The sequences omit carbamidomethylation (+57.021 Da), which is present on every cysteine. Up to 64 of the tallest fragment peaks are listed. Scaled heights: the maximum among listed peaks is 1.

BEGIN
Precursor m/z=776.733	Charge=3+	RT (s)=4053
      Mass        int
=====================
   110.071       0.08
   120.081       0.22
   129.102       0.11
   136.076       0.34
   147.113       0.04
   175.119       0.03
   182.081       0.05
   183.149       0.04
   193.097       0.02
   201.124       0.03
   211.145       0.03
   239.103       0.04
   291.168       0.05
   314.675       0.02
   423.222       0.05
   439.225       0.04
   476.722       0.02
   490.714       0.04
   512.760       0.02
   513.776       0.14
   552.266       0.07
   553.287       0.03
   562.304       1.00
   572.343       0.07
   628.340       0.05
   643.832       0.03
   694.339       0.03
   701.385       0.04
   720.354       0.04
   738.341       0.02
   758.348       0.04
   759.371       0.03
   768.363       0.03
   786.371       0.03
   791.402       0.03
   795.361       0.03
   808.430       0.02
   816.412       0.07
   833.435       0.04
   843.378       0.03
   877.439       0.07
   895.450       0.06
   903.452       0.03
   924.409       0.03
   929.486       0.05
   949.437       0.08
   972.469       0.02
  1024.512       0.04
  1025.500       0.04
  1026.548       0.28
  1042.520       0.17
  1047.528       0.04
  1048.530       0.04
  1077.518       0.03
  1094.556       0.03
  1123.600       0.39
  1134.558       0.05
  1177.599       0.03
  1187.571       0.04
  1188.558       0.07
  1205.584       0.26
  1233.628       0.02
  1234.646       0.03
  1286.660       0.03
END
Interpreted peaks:
147.113 → y1 +K
291.168 → y3 +GS
572.343 → y6 +PAI
701.385 → y7 +E
816.412 → y8 +D
929.486 → y9 +I
1026.548 → y10 +P
513.776 → y10^2+
1123.600 → y11 +P
562.304 → y11^2+
1286.660 → y12 +Y
643.832 → y12^2+
808.430 → b7
895.450 → b8 +S
1042.520 → b9 +F
1205.584 → b10 +Y
129.102 → y1-H2O
120.081 → b2-H2O^2+
791.402 → b7-NH3
877.439 → b8-H2O
439.225 → b8-H2O^2+
1024.512 → b9-H2O
1025.500 → b9-NH3
512.760 → b9-H2O^2+
1187.571 → b10-H2O
1188.558 → b10-NH3
183.149 → PI-CO internal
211.145 → PI internal
423.222 → PPDI internal
552.266 → PPDIE internal
136.076 → immonium Y
Peptide call: KQPPDIESFYPPIDEPAIGSK
Match confidence: 99%
Other candidates: -
Modifications: none | Chemical formula: C107H162N24O34 | Explained intensity: 77% | Bond coverage: 11 of 20 | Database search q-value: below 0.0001 | Residues whose order the peaks leave open: K1-E7, P16-I18, G19-S20
Further peaks fit a co-eluting peptide: AFVHWYVGEGMEEGEFSEAR/3 at m/z 777.34, with y1 175.119, y6 738.341, y7 795.361, b7 903.452, y8 924.409

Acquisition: The sample was sourced from Mus musculus. Recorded for this sample: material: primary myoblasts; genotype: floxed control (Tnf flox); time: 2 days differentiation; extract: nuclear protein fraction. The digesting enzyme was trypsin. Fragmentation was carried out by HCD, with Orbitrap Exploris 480 as the instrument.